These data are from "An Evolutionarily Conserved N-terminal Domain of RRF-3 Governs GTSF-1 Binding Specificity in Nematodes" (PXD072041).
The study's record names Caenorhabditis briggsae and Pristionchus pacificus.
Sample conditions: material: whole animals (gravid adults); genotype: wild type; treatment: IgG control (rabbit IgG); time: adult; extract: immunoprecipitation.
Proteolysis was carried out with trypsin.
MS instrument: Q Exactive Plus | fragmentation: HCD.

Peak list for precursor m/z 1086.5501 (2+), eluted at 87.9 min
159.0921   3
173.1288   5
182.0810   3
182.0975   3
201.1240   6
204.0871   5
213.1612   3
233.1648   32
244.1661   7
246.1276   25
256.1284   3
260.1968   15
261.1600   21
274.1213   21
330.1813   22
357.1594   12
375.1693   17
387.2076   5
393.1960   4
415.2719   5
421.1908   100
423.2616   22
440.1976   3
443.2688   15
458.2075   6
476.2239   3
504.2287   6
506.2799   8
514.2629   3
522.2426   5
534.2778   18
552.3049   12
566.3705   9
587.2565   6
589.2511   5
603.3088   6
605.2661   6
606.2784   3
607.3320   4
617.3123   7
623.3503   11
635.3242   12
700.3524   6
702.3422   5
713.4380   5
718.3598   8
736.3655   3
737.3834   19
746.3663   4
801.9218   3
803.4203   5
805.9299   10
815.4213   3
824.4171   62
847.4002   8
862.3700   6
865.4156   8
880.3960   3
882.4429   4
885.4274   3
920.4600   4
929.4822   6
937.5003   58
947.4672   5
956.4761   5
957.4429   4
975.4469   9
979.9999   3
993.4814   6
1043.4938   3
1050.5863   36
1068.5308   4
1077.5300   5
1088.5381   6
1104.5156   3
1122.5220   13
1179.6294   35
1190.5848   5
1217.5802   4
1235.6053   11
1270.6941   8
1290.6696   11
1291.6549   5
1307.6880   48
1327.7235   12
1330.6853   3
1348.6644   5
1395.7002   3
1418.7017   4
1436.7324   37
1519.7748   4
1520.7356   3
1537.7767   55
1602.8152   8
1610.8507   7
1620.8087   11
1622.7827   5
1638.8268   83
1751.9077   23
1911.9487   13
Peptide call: FIC(cam)ITTEQEILSNAEYLK (confidence 99%)
Modified residues: carbamidomethylation on C3; Molecular formula: C97H154N22O32S; Calculated monoisotopic mass: 2171.0820 Da; Error: +1.7 ppm; Intensity explained: 76%; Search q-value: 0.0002; Protein: Acetyl-CoA carboxylase (WBGene00095227, A0A2A6CU41); Measured neutral mass: 2171.086 Da; Residues the ladder does not order: F1-I2, L17-K18
Ion assignments: 173.1288: int. LS-CO, 201.1240: int. LS, 233.1648: a(2), 246.1276: int. IC(cam)-CO, 260.1968: y(2), 261.1600: b(2), 274.1213: int. IC(cam), 357.1594: int. C(cam)IT-H2O, 375.1693: int. C(cam)IT, 387.2076: int. IC(cam)I, 393.1960: a(3), 421.1908: b(3), 423.2616: y(3), 506.2799: a(4), 534.2778: b(4), 552.3049: y(4), 607.3320: a(5), 617.3123: b(5)-H2O, 623.3503: y(5), 635.3242: b(5), 718.3598: b(6)-H2O, 736.3655: b(6), 737.3834: y(6), 824.4171: y(7), 847.4002: b(7)-H2O, 865.4156: b(7), 937.5003: y(8), 947.4672: y(16)-H2O 2+, 956.4761: y(16) 2+, 993.4814: b(8), 1050.5863: y(9), 1104.5156: b(9)-H2O, 1122.5220: b(9), 1179.6294: y(10), 1217.5802: b(10)-H2O, 1235.6053: b(10), 1290.6696: y(11)-NH3, 1307.6880: y(11), 1330.6853: b(11)-H2O, 1418.7017: b(12)-NH3, 1436.7324: y(12), 1519.7748: y(13)-H2O, 1520.7356: y(13)-NH3, 1537.7767: y(13), 1620.8087: b(14), 1638.8268: y(14), 1751.9077: y(15), 1911.9487: y(16)